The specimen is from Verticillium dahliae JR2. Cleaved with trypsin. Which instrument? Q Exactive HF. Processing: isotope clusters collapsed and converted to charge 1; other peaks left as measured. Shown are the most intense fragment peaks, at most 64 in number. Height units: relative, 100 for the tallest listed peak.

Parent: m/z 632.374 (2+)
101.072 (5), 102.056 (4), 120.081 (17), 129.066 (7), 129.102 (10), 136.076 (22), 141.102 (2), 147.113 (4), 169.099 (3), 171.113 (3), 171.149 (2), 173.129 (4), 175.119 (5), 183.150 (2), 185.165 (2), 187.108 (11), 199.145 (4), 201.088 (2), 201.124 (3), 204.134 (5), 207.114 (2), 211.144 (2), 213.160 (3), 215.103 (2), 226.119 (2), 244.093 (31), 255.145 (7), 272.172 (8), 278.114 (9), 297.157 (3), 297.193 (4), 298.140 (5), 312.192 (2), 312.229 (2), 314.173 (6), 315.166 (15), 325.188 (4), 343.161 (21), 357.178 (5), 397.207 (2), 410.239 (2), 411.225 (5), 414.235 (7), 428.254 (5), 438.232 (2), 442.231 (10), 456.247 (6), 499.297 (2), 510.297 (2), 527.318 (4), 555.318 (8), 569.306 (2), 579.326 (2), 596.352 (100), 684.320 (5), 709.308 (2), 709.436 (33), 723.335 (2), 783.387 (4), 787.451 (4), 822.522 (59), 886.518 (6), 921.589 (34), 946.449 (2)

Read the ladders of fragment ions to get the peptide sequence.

With a charge of 2+, the precursor at m/z 632.374 amounts to 1262.733 Da as a neutral molecule.

From the C-terminus, the y series, with water plus one proton (19.018) as its origin:
y1 175.119: +156.101 = R
y2 272.172: +97.053 = P
y ion 499.297: +227.125 = perhaps A + R, or L/I + N, or Q + V (order unknown)
y ion 596.352: +97.055 = P
y ion 709.436: +113.084 = L/I
y ion 822.522: +113.086 = L/I
y ion 921.589: +99.067 = V
Gap from the last y ion to MH+: 342.15 = an open gap

The b-ion series, read from the N-terminus, with a start of 1.007 (one proton):
b ion 129.066: +128.059 = perhaps Q, or A + G (order unknown)
b ion 244.093: +115.027 = D
b ion 343.161: +99.068 = V
b ion 442.231: +99.070 = V
b ion 555.318: +113.087 = L/I

Putting the steps together: [128.059 Da]DVVLLP[227.125 Da]PR. This is not a full sequence. Read L as L or I.

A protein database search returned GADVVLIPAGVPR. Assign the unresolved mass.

128.059: GA, 128.059 by calculation
227.125: AGV, 227.127 by calculation
Calculated mass 1262.735 Da; observed 1262.733 Da.

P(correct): 99%
Labelled peaks: 101.07 a2 | 129.07 b2 | 141.10 int PA-CO | 169.10 int PA | 171.15 int VV-CO | 175.12 y1 | 183.15 int IP-CO | 185.17 int VL-CO | 187.11 int DV-CO | 199.15 int VV | 211.14 int IP | 213.16 int VL | 215.10 int DV | 226.12 int PAG | 244.09 b3 | 255.15 y2-NH3 | 272.17 y2 | 312.23 int VVL | 314.17 int DVV | 315.17 a4 | 325.19 int PAGV | 343.16 b4 | 414.24 a5 | 442.23 b5 | 499.30 y5 | 527.32 a6 | 555.32 b6 | 579.33 y6-NH3 | 596.35 y6 | 709.44 y7 | 822.52 y8 | 921.59 y9